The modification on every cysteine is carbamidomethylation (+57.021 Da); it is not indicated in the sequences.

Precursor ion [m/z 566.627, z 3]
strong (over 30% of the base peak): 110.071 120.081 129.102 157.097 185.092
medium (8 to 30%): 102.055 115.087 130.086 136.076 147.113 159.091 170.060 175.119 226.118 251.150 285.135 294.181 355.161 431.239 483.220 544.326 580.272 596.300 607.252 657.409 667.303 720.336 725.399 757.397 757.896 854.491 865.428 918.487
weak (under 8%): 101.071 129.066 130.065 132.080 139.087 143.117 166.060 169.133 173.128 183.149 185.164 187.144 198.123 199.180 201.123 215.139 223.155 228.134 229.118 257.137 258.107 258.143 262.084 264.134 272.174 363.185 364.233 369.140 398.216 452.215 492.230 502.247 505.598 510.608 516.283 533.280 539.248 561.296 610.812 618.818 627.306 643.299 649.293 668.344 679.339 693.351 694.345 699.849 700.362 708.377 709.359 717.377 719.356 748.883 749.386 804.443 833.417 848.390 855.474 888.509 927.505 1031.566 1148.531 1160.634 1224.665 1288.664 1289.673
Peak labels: a_2 = 157.10 | y_1-H2O = 129.10 | Imm-H = 110.07 | Imm-F = 120.08 | b_2 = 185.09 | int. PQ = 226.12 | y_3 = 431.24 | y_2 = 294.18 | y_1 = 147.11 | y_12²⁺ 13C = 757.90 | y_12-CH4SO²⁺ = 725.40 | y_12²⁺ = 757.40 | y_7 = 918.49 | y_4 = 544.33 | int. PQEQ = 483.22 | int. HF = 285.14 | y_5 = 657.41 | y_1-NH3 = 130.09 | int. PQE = 355.16 | int. LH = 251.15 | int. PPQEQ = 580.27 | y_7-CH4SO = 854.49 | int. PQEQI = 596.30 | Imm-E = 102.06 | b_6 = 667.30 | y_12-NH3²⁺ 13C = 749.39 | int. LLH = 364.23 | int. PQ-CO = 198.12 | y_11-NH3²⁺ = 700.36 | y_10 13C = 1289.67 | y_6 = 804.44 | int. QE = 258.11 | Imm-Q = 101.07 | y_10 = 1288.66 | y_12-NH3²⁺ = 748.88 | int. LHF = 398.22 | b_3-H2O = 264.13 | y_10-CH4SO = 1224.67 | int. PPQE = 452.22 | y_8 = 1031.57 | int. IN = 228.13 | b_12-NH3²⁺ = 694.35 | b_5 = 539.25 | b_6-H2O = 649.29 | int. HF-CO = 257.14 | int. NM[Oxidation] = 262.08 | int. LH-CO = 223.16 | y_8²⁺ = 516.28
Call: SPPQEQINM[Oxidation]LLHFK, almost certain
Modified residues: oxidation on M9; Explained intensity: 67%; Backbone bonds with an ion: 11 of 13; From protein: Ryanodine receptor 1 (Ryr1, E9PZQ0); Position in protein: 2001-2014; Observed mass: 1696.859 Da; Order taken from the database: S1-P2, P3-Q4

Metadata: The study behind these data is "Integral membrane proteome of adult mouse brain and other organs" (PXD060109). Species of origin: Mus musculus. Experimental condition: genotype: wild type; material: skeletal muscle; extract: integral membrane fraction (carbonate-extracted); time: adult. Protein digestion was performed with trypsin.